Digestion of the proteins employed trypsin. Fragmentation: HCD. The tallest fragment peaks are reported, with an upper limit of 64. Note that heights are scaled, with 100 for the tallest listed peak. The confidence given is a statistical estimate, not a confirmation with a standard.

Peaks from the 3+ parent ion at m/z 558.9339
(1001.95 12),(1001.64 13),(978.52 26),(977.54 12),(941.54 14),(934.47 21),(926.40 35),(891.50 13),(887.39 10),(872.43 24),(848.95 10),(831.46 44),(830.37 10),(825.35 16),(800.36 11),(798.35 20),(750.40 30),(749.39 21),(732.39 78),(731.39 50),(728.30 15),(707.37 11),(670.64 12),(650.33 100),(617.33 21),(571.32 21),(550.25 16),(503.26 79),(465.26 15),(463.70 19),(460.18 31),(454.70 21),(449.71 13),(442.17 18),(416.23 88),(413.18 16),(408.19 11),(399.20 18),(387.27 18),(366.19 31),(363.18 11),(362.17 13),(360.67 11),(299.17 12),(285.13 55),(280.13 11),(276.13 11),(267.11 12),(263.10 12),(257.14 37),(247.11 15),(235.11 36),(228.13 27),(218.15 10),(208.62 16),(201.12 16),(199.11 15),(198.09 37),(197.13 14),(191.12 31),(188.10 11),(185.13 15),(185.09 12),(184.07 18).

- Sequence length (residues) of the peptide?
  15 residues long.

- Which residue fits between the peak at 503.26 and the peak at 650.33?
  The distance between the peaks is 147.07, which fits the residue mass of phenylalanine (F), 147.07.

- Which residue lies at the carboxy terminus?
  R (arginine).

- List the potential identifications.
  - TPFEHEGQVFSPGSR - very strong

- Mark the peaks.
  b2 at 199.11; y4++ at 208.62; y7-H2O++ at 366.19; y4-NH3 at 399.20; y4 at 416.23; b8-H2O++ at 454.70; b8++ at 463.70; y5 at 503.26; y6 at 650.33; y7-H2O at 731.39; y7 at 749.39; b7 at 798.35; b8 at 926.40; y9 at 934.47